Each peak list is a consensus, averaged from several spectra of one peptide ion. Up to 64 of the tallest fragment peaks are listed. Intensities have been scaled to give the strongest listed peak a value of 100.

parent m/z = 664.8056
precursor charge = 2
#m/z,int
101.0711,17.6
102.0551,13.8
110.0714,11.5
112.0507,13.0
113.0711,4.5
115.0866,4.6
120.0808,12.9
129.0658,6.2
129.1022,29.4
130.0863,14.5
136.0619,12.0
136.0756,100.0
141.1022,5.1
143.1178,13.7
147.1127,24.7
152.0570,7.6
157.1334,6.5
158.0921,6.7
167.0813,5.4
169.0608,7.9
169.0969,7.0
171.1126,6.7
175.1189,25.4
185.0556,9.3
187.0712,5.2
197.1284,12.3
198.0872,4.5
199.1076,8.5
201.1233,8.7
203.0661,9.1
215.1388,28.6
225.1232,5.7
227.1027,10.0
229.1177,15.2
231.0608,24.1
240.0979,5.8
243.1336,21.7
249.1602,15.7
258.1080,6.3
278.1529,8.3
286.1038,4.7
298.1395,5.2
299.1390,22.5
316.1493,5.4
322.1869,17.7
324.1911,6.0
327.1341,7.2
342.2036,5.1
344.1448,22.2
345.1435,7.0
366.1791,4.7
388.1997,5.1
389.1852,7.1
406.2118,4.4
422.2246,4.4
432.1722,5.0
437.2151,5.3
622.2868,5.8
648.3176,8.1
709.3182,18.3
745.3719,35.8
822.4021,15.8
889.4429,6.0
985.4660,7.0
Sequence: DDLYLSSEQMK
Reliability: confident
Mods: none | Intensity explained: 44% | Bonds covered: 8 of 10 | Taxon: Escherichia coli
Assigned peaks:
101.0711 → Q immonium
102.0551 → E immonium
129.1022 → y1-18
130.0863 → y1-17
136.0756 → Y immonium
147.1127 → y1
203.0661 → a2
231.0608 → b2
278.1529 → y2
316.1493 → a3
327.1341 → internal-SEQ-18
344.1448 → b3
345.1435 → internal-SEQ
388.1997 → y3-18
389.1852 → y3-17
406.2118 → y3
432.1722 → internal-SSEQ
622.2868 → y5
709.3182 → y6
822.4021 → y7
985.4660 → y8

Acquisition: Source species: Escherichia coli. The spectra were recorded with HCD fragmentation.